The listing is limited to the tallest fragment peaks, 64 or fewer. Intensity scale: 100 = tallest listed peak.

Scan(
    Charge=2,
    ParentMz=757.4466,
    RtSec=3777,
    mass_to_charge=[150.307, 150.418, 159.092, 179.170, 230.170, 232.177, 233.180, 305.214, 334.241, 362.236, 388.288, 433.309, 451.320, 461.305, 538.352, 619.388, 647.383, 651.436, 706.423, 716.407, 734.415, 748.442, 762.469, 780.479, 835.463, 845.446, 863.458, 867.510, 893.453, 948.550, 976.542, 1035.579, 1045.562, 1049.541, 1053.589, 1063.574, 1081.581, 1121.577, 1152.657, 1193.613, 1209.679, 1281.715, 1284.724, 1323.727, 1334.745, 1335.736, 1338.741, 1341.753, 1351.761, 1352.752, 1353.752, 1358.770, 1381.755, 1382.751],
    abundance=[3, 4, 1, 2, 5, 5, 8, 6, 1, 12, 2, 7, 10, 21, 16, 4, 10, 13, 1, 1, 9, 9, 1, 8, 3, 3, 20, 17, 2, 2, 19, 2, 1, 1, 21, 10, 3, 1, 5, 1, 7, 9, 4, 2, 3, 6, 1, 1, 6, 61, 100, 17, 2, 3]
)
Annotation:
immonium W: 159.092
whole tag: 305.214
a1: 334.241
b1: 362.236
a2: 433.309
y1: 451.320
b2: 461.305
y2: 538.352
a3: 619.388
b3: 647.383
y3: 651.436
a4: 706.423
b4-H2O: 716.407
b4: 734.415
p-H2O(2+): 748.442
y4-H2O: 762.469
y4: 780.479
a5: 835.463
b5-H2O: 845.446
b5: 863.458
y5: 867.510
a6: 948.550
b6: 976.542
y6-H2O: 1035.579
b7-H2O: 1045.562
y6: 1053.589
b7: 1063.574
y7: 1152.657
Assignment: [TMTpro]-GVWSELSK[TMTpro] (almost certain)
Molecular formula: C57[13C]14H114N12[15N]4O19 | Calculated monoisotopic mass: 1512.8797 Da | Matched intensity: 48% | Protein match: Cytoplasmic dynein 1 heavy chain 1 (Dync1h1, Q9JHU4) | Precursor neutral mass: 1512.879 Da

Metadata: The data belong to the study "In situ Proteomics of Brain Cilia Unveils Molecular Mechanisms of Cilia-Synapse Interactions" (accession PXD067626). Species of origin: Mus musculus. Streptavidin bead enrichment of biotinylated proteins, on-bead trypsin digestion, TMTpro labelling, pooling, high-pH reversed-phase fractionation (6 or 12 fractions); nanoLC on Accucore C18 with FAIMS on Orbitrap Exploris 480 or Ascend, HCD MS2. Conditions of this sample: extract: streptavidin-enriched biotinylated proteins; fraction: fraction 9. Cleaved with trypsin. MS2 fragmentation method: HCD.